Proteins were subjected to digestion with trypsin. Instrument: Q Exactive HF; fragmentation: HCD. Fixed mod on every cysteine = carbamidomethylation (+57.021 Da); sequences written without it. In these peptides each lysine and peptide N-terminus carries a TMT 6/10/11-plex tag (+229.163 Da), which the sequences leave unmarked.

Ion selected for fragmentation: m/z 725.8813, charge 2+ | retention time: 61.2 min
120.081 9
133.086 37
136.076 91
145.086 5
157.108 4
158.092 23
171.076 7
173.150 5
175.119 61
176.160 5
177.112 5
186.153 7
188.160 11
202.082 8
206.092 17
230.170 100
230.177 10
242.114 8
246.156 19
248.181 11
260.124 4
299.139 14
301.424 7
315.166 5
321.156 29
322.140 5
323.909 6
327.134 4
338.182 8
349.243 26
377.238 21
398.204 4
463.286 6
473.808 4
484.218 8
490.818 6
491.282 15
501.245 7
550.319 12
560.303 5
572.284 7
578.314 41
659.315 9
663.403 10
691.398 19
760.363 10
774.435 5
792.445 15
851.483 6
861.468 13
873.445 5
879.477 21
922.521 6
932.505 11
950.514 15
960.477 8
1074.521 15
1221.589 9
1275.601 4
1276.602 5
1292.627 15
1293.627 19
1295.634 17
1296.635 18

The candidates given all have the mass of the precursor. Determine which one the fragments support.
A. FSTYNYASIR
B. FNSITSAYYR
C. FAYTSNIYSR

B

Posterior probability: 0.99
Identified fragments: 120.081 is imm(F); 136.076 is imm(Y); 157.108 is y1-H2O; 158.092 is y1-NH3; 175.119 is y1; 202.082 is internal NS; 230.170 is whole tag; 242.114 is internal TSA-H2O; 260.124 is internal TSA; 299.139 is internal YY-CO; 315.166 is internal NSI; 321.156 is y2-NH3; 322.140 is internal SAY; 327.134 is internal YY; 338.182 is y2; 349.243 is a1; 377.238 is b1; 463.286 is a2; 484.218 is y3-NH3; 491.282 is b2; 501.245 is y3; 550.319 is a3; 560.303 is b3-H2O; 572.284 is y4; 578.314 is b3; 659.315 is y5; 663.403 is a4; 691.398 is b4; 760.363 is y6; 774.435 is b5-H2O; 792.445 is b5; 851.483 is a6; 861.468 is b6-H2O; 873.445 is y7; 879.477 is b6; 922.521 is a7; 932.505 is b7-H2O; 950.514 is b7; 960.477 is y8; 1074.521 is y9